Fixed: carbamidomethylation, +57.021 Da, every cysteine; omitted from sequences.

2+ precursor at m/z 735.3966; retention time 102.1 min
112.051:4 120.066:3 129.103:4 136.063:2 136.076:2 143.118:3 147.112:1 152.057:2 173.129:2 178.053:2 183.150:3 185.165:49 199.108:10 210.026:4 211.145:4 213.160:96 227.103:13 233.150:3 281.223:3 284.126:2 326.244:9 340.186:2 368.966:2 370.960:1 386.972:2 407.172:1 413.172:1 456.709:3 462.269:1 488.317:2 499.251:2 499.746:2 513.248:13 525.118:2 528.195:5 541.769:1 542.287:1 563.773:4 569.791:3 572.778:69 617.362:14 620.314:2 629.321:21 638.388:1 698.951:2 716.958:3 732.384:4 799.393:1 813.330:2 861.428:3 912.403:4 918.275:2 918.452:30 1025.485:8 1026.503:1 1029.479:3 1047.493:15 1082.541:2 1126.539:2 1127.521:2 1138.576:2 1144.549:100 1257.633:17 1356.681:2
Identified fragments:
* 120.066 = y1
* 183.150 = internal LP-CO
* 185.165 = a2
* 199.108 = internal PE-CO
* 211.145 = internal LP
* 213.160 = b2
* 227.103 = internal PE
* 233.150 = y2
* 284.126 = internal PEG
* 326.244 = b3
* 340.186 = internal LPE
* 488.317 = y4
* 528.195 = internal PEGED
* 563.773 = y10-H2O++
* 569.791 = b10++
* 572.778 = y10++
* 617.362 = y5
* 620.314 = y11-H2O++
* 629.321 = y11++
* 732.384 = y6
* 861.428 = y7
* 918.452 = y8
* 1029.479 = y9-H2O
* 1047.493 = y9
* 1126.539 = y10-H2O
* 1127.521 = y10-NH3
* 1138.576 = b10
* 1144.549 = y10
* 1257.633 = y11
Peptide: IVLPEGEDERVLT 99%
PTMs: none
Calculated monoisotopic mass: 1468.7773 Da
Bond coverage: 11 of 12
Protein: Phosphate acetyltransferase (pta, P65862)
Location: 19-31
Organism: Staphylococcus aureus
Measured neutral mass: 1468.779 Da
Order not fixed by the main ion series: I1-V2

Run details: The material is from Staphylococcus aureus. Sample conditions: material: cytoplasmic proteins; method: label-free nanoLC-MS/MS. The protease used was trypsin.